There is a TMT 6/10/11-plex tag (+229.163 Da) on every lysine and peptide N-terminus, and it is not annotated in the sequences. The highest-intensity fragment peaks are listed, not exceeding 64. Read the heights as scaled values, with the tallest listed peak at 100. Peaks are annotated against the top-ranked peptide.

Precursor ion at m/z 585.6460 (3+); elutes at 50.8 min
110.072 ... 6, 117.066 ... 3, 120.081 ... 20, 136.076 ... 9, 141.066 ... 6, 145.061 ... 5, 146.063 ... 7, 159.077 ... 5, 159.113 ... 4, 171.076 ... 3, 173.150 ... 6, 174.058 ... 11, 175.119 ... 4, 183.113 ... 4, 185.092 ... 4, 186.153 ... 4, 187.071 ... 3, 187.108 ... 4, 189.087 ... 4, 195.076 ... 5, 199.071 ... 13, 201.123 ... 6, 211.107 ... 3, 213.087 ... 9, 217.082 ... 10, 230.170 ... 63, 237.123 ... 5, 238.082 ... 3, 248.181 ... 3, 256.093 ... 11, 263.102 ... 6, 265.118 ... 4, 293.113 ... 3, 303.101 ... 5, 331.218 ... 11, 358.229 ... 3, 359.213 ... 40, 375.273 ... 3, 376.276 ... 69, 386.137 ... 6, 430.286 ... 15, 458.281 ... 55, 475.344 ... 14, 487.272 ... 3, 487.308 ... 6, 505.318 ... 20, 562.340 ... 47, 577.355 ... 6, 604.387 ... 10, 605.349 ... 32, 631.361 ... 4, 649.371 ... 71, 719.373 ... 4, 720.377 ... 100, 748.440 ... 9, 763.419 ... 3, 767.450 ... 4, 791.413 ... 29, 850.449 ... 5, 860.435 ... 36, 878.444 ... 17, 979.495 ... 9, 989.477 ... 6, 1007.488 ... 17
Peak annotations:
376.276,y1
505.318,y2
562.340,y3
649.371,y4
748.440,y5
359.213,b1
458.281,b2
605.349,b3
720.377,b4
791.413,b5
878.444,b6
1007.488,b7
487.308,y2-H2O
631.361,y4-H2O
860.435,b6-H2O
989.477,b7-H2O
331.218,a1
430.286,a2
577.355,a3
763.419,a5
850.449,a6
979.495,a7
117.066,internal SG-CO
141.066,internal AS-H2O
145.061,internal SG
159.077,internal AS
159.113,internal VS-CO
187.071,internal DA
187.108,internal VS
189.087,internal SE-CO
199.071,internal SE-H2O
217.082,internal SE
263.102,internal FD
120.081,imm(F)
230.170,tag ion
Top candidate: EVFDASEVSGEK
Certainty: 99%
Mods: only the fixed ones; Monoisotopic mass: 1753.9140 Da; Explained intensity: 82%; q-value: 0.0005; Organism: Pisum sativum; Neutral mass: 1753.916 Da

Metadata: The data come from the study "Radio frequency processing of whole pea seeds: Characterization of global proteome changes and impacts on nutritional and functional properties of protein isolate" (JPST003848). This one is from Lathyrus oleraceus subsp. oleraceus. Sample conditions: material: seed protein isolate. Proteolysis was carried out with trypsin. Instrument: Q Exactive; fragmentation: HCD.